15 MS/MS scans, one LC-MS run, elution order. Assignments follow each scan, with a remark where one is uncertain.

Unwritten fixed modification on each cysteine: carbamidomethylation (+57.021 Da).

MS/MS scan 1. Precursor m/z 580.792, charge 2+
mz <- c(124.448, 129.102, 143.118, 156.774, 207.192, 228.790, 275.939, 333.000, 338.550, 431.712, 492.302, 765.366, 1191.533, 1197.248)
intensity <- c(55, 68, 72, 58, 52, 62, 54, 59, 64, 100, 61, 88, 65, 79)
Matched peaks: 492.30 is y4
Best candidate: KMMFMGFIR (weak, 60%); else something unlisted (weak, 40%)

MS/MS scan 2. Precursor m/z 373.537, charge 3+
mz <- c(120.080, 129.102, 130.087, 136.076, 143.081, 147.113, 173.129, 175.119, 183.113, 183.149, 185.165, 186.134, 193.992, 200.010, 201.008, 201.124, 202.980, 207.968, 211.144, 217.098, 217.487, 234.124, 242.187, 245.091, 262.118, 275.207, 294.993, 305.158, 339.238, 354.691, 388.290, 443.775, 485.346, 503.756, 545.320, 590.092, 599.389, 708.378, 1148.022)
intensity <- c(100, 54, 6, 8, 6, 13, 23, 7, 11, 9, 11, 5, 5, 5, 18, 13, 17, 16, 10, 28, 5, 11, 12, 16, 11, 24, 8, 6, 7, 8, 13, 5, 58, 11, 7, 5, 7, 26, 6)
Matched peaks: none
Best candidate: no peptide assigned

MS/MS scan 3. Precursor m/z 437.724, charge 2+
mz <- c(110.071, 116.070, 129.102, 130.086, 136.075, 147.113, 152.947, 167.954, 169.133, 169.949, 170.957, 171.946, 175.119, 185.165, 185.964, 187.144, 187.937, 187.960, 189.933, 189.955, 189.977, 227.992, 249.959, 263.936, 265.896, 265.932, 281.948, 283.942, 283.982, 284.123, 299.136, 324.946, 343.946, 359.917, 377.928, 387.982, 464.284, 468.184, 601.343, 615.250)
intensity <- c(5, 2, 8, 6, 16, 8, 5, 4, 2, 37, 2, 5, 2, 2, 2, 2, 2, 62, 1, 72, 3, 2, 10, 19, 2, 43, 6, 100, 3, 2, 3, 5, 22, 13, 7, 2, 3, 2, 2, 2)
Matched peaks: 147.11 is y1, 464.28 is y4, 601.34 is y5, 468.18 is b5, 615.25 is b6, 129.10 is y1-18, 130.09 is y1-17, 110.07 is immonium H
Best candidate: DSAHGFLK (moderate, 80%); else something unlisted (very weak, 20%)

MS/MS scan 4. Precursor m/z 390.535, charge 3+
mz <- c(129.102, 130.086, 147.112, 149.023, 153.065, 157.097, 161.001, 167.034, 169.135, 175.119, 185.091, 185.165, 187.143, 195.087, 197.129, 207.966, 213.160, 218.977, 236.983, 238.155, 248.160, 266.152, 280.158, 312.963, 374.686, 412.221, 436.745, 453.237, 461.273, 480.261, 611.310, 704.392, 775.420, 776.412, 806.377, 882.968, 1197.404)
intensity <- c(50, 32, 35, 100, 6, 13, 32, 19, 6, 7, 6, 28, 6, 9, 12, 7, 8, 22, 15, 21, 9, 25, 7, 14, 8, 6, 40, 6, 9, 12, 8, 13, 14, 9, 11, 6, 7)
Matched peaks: none
Best candidate: unassigned

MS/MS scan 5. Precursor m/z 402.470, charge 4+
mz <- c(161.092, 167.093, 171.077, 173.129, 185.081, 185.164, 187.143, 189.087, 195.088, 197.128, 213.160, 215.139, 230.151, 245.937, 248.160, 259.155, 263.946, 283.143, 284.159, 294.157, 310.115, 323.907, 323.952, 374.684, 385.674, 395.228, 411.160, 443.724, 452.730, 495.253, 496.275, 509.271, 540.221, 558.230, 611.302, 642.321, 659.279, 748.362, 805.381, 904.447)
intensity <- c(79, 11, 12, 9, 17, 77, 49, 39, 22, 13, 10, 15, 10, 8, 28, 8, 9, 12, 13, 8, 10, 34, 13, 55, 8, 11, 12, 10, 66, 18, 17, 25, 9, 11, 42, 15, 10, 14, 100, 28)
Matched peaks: none
Best candidate: unassigned
Some peaks fit a peptide that may have been co-isolated: STLVGHDTFTK (3+), giving 189.09 is b2, 248.16 is y2, 395.23 is y3, 496.28 is y4, 611.30 is y5, 748.36 is y6, 805.38 is y7, 904.45 is y8

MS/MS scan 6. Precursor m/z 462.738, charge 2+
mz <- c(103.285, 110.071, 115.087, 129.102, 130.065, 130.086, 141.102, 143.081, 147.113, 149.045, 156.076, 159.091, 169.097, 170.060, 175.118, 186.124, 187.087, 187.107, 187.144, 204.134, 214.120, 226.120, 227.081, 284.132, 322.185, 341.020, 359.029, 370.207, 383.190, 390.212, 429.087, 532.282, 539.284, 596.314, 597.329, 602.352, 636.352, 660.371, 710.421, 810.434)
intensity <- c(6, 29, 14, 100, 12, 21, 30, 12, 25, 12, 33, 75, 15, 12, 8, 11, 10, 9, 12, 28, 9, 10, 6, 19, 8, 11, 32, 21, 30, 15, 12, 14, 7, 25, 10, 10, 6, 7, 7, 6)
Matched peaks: none
Best candidate: unknown

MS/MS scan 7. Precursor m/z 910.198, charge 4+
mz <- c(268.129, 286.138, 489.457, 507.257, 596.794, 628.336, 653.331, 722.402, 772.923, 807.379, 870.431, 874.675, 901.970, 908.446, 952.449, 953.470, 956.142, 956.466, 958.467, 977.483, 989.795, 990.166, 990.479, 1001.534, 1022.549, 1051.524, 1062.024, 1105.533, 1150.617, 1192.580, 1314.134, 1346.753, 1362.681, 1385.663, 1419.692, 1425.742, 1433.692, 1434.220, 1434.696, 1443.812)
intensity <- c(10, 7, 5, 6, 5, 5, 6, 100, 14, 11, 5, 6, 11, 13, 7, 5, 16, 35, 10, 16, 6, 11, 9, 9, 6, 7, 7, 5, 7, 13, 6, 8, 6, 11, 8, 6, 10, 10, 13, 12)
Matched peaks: 807.38 is y8, 977.48 is y10, 1105.53 is y11, 1192.58 is y12, 596.79 is y12^2, 653.33 is y13^2, 1362.68 is y14, 1419.69 is y15, 908.45 is y19^2, 1062.02 is y22^2, 1433.69 is y31^2, 956.14 is y31^3, 268.13 is internal PST-18, 286.14 is internal PST
Best candidate: GSPSTLQTPGSSSGASLHAVGPNQGGLSQGLSGKDSADK (strong, 90%)
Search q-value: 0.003
Order taken from the database: G1-T8, P9-L17, H18-V20, G21-Q24, G30-L31, S32-K39

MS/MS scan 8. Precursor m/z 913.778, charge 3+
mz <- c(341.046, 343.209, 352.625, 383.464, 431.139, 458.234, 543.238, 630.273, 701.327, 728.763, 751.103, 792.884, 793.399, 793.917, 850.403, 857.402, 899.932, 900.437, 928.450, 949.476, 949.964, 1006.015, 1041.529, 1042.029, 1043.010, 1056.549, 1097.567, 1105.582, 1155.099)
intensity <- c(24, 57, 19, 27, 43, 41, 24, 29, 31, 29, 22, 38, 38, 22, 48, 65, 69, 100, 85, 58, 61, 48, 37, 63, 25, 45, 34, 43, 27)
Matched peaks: 343.21 is y3, 458.23 is y4, 630.27 is y6, 701.33 is y7, 857.40 is y9, 928.45 is y10, 1056.55 is y11, 792.88 is y17^2, 850.40 is y18^2, 899.93 is y19^2, 949.48 is y20^2, 1006.02 is y21^2, 1041.53 is y22^2, 1105.58 is y23^2, 1155.10 is y24^2, 431.14 is b4, 900.44 is y19^2+i, 1042.03 is y22^2+i
Best candidate: GEEDVQALVVDNGSGNVKAGVAGDDAPR (very strong, 99%)
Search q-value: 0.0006
Order taken from the database: G1-D4, N12-V17, G20-V21, G23-D24, A26-R28

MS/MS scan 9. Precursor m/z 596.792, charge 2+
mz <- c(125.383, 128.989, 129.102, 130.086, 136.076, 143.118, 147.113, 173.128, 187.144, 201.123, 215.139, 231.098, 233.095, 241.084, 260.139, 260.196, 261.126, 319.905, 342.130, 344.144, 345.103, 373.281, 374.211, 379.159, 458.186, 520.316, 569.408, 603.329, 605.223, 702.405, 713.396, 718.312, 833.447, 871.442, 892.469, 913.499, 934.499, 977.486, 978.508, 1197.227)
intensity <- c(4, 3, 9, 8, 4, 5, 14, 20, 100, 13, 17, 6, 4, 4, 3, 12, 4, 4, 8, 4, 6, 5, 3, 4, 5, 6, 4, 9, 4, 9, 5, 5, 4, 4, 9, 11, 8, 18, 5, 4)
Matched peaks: 147.11 is y1, 260.20 is y2, 373.28 is y3, 603.33 is y5, 702.41 is y6, 833.45 is y7, 934.50 is y8, 129.10 is y1-18, 130.09 is y1-17, 241.08 is b2-18, 342.13 is b3-18, 231.10 is a2, 344.14 is internal DDI
Best candidate: EETMVDDIIK (very strong, 99%)
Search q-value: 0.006
Order taken from the database: none

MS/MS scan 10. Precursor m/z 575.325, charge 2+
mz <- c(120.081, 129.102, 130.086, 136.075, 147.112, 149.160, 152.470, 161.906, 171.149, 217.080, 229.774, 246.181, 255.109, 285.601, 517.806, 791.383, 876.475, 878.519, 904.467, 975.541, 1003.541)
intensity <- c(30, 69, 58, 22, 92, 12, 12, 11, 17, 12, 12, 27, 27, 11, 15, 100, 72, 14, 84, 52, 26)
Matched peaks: none
Best candidate: not identified

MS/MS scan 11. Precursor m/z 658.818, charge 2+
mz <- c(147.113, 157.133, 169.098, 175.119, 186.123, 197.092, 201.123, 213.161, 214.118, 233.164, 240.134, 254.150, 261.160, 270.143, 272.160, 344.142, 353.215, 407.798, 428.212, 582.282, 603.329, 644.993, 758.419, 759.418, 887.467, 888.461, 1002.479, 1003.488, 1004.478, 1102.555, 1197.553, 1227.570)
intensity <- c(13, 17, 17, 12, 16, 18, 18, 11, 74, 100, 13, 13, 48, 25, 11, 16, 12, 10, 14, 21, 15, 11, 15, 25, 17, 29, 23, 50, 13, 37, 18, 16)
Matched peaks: none
Best candidate: unassigned

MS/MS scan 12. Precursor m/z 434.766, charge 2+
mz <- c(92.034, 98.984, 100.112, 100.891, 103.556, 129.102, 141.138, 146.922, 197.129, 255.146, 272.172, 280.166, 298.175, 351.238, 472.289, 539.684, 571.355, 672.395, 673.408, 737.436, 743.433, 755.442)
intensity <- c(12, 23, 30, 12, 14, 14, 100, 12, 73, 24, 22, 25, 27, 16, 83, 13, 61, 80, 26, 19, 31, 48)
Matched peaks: 272.17 is y2, 472.29 is y4, 571.36 is y5, 755.44 is y7, 298.18 is b3, 255.15 is y2-17, 737.44 is y7-18, 280.17 is b3-18, 197.13 is internal PV
Best candidate: LSPVISPR (moderate, 80%); else something unlisted (very weak, 20%)

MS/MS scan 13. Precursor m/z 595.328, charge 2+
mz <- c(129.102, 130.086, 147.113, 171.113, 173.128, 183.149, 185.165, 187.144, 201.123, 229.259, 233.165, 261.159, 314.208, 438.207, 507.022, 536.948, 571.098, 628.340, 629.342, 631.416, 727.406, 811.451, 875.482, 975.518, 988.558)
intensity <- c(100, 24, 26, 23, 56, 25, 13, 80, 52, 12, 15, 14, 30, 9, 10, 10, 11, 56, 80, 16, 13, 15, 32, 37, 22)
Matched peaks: none
Best candidate: unidentified

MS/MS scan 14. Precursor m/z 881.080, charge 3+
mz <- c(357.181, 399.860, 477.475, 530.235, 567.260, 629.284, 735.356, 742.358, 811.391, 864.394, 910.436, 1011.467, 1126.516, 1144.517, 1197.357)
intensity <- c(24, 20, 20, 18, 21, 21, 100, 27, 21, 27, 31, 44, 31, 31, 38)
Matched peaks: 567.26 is y5, 735.36 is y7, 864.39 is y8, 1011.47 is y9, 742.36 is b6, 1144.52 is b10, 910.44 is b8-18, 1126.52 is b10-18
Best candidate: AYHEQLSVSEITNSAFEPASMMAK (strong, 90%)
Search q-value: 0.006
Order taken from the database: A1-L6, S7-E10, I11-A15, P18-A19, S20-K24

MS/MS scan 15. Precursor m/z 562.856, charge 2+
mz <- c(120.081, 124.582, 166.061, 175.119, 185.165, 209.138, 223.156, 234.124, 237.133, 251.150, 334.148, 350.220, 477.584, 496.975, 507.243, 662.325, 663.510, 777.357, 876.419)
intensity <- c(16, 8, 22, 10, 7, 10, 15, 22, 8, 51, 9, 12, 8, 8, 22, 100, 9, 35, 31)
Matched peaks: 175.12 is y1, 251.15 is b2, 350.22 is b3, 223.16 is a2, 120.08 is immonium F
Best candidate: HIVIFALRR (weak, 55%); else something unlisted (weak, 45%)

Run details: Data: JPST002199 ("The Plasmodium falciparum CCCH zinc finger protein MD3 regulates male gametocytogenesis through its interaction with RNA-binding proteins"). The study asks how the CCCH zinc finger protein MD3 controls male gametocyte development in Plasmodium falciparum. Proximity labelling (BioID) of MD3 in gametocytes, followed by mass spectrometry of the biotinylated proteins, was used to map its interaction network. Experimental condition: organism: Plasmodium falciparum. Protease used: trypsin. These are HCD spectra.